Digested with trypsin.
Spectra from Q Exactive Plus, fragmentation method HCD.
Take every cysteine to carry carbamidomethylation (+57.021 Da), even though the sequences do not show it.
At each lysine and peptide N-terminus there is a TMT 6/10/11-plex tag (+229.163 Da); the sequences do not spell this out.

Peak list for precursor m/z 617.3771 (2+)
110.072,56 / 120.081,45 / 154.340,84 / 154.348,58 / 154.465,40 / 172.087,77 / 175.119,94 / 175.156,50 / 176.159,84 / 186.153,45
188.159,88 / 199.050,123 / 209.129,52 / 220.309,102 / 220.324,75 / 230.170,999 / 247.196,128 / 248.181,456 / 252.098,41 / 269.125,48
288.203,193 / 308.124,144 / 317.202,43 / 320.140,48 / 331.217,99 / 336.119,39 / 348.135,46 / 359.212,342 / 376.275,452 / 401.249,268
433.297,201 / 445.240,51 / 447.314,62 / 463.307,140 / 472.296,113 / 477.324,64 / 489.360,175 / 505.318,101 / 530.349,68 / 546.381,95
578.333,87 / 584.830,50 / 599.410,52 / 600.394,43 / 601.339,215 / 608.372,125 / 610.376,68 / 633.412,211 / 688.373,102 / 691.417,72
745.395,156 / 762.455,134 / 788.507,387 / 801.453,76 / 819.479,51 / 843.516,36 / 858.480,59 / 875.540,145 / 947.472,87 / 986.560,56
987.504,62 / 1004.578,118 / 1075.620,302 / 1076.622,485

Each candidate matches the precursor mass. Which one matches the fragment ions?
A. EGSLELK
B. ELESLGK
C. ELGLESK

It's B: ELESLGK.

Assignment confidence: near certain
Peak assignments: 230.170 cleaved tag, 331.217 a1, 359.212 b1, 376.275 y1, 433.297 y2, 472.296 b2, 546.381 y3, 601.339 b3, 608.372 precursor-H2O++, 633.412 y4, 688.373 b4, 762.455 y5, 801.453 b5, 858.480 b6, 875.540 y6